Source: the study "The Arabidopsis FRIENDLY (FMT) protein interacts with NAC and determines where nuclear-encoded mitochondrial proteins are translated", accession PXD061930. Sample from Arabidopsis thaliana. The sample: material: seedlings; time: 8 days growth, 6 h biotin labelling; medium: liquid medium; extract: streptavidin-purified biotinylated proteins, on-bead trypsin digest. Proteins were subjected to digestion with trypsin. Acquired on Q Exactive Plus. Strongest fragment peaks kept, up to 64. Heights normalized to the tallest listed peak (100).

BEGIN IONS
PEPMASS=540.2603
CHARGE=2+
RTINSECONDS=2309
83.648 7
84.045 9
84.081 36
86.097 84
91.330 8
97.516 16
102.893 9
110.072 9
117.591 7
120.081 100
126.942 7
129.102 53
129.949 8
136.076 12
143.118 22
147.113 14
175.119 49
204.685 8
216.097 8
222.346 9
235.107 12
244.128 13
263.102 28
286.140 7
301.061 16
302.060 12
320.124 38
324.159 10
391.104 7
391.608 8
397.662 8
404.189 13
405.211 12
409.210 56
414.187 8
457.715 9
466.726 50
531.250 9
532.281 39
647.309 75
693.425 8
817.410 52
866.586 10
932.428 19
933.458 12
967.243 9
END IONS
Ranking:
1. FDGIDKNDR: almost certain, 99%
Modifications: none; Formula: C45H70N14O17; Theoretical neutral mass: 1078.5043 Da; Mass error: +1.6 ppm; Intensity explained: 69%; Residues the ladder does not order: N7-D8
Ions assigned: 175.119 y1 | 404.189 y3 | 532.281 y4 | 647.309 y5 | 324.159 y5++ | 817.410 y7 | 409.210 y7++ | 932.428 y8 | 466.726 y8++ | 263.102 b2 | 320.124 b3 | 457.715 y8-H2O++ | 235.107 a2 | 531.250 precursor-H2O++ | 244.128 DK internal | 286.140 DGI internal | 84.081 immonium K-NH3 | 86.097 immonium L/I | 120.081 immonium F